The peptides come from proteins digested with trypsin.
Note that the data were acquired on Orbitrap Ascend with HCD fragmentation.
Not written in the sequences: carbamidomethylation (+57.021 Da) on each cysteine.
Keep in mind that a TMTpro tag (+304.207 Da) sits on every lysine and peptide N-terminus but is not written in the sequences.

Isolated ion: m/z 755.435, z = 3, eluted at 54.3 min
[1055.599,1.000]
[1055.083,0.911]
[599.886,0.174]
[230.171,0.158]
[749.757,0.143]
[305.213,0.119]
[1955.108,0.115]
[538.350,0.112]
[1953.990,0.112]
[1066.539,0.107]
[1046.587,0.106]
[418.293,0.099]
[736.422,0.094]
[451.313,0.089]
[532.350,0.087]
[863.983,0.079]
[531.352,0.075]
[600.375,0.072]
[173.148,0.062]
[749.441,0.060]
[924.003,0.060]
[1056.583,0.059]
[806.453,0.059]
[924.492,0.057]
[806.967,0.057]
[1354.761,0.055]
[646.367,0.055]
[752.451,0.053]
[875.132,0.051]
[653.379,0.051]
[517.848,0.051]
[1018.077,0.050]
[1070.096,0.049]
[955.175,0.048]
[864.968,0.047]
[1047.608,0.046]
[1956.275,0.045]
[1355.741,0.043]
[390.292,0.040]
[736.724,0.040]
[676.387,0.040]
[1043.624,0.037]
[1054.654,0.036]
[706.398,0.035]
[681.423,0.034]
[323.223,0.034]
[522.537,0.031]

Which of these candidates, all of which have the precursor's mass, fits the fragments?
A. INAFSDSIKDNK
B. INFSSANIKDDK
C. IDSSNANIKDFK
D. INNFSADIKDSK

Choose D, INNFSADIKDSK.

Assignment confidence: 0.99
Marked peaks: 599.886 y5^2 | 749.757 parent-NH3^3 | 305.213 tag ion | 538.350 y2 | 1066.539 b7 | 418.293 b1 | 736.422 y8^2 | 451.313 y1 | 532.350 b2 | 863.983 b10^2 | 749.441 parent-H2O^3 | 924.003 y11^2 | 806.453 b9^2 | 646.367 b3 | 653.379 y3